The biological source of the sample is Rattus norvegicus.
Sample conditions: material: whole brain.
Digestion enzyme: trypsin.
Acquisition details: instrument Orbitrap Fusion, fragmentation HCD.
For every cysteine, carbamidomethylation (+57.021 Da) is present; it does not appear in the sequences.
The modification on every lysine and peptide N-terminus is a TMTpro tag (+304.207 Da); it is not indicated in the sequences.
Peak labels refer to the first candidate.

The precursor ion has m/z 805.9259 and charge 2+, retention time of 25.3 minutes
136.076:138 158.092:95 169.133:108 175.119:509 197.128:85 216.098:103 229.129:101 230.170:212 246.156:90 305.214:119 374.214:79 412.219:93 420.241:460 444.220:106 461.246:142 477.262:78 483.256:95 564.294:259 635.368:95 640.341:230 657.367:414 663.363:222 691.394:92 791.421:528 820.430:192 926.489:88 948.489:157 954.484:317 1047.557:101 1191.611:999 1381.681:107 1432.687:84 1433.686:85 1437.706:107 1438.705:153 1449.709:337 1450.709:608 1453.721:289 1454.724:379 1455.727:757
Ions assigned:
175.119  y_1 +R
246.156  y_2 +A
374.214  y_3 +Q
461.246  y_4 +S
657.367  y_6 +PV
820.430  y_7 +Y
948.489  y_8 +Q
1047.557  y_9 +V
1191.611  y_11 +GS
420.241  b_1 +D
477.262  b_2 +G
564.294  b_3 +S
663.363  b_4 +V
791.421  b_5 +Q
954.484  b_6 +Y
158.092  y_1-NH3
229.129  y_2-NH3
444.220  y_4-NH3
640.341  y_6-NH3
635.368  a_4
926.489  a_6
169.133  PV-CO internal
197.128  PV internal
216.098  SQ internal
412.219  PVSQ internal
483.256  PVSQA internal
136.076  imm(Y)
305.214  whole tag
Candidates:
* DGSVQYPVSQAR (confidence 0.99)
Molecular formula: C63[13C]7H112N18[15N]2O23
Mass error: -0.8 ppm
Matched intensity: 65%
Bonds covered: 10 of 11
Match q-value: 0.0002
Organism: Rattus norvegicus
Measured neutral mass: 1609.837 Da
Residues whose order the peaks leave open: P7-V8